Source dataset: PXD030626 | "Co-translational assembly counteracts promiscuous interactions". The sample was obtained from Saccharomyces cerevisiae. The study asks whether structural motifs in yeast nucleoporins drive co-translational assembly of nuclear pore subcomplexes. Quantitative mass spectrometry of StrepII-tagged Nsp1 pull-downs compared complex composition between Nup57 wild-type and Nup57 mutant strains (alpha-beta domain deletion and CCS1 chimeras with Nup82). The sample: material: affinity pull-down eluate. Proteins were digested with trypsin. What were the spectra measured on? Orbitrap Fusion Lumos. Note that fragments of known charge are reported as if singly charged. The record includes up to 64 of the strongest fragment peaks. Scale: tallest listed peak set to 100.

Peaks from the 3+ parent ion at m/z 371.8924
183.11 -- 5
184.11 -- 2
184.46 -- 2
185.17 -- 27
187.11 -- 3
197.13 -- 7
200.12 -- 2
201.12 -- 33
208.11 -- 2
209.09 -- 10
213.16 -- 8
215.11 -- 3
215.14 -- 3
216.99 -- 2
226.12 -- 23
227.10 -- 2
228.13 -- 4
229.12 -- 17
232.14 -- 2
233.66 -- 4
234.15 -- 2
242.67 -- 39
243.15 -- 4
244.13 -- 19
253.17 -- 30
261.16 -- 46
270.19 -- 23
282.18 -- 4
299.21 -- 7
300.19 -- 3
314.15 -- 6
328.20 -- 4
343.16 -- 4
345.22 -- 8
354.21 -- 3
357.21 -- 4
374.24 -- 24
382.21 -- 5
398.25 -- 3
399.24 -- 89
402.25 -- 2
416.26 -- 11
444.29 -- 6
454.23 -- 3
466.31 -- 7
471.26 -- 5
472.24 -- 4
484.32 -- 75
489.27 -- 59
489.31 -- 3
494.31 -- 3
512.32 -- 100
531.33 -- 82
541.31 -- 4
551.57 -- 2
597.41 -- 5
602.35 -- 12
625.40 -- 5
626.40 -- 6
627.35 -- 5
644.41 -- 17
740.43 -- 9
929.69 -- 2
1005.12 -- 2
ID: LREILDLNK 99%
Formula: C49H88N14O15
Calculated mass: 1112.6554 Da
Error: +0.0 ppm
Bond coverage: 6 of 8
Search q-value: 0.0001
Protein: Acetyl-CoA carboxylase (ACC1, Q00955)
Location: 1242-1250
Protein's organism: Saccharomyces cerevisiae
Fragment matches: 200.12: b3^2+, 201.12: LD-28 internal, 228.13: LN internal, 229.12: LD internal, 243.15: y2-18, 244.13: y2-17, 253.17: b2-17, 261.16: y2, 270.19: b2, 343.16: DLN internal, 357.21: y3-17, 374.24: y3, 382.21: b3-17, 399.24: b3, 471.26: y4-18, 472.24: y4-17, 484.32: a4, 489.27: y4, 494.31: b4-18, 512.32: b4, 597.41: a5, 602.35: y5, 625.40: b5, 740.43: b6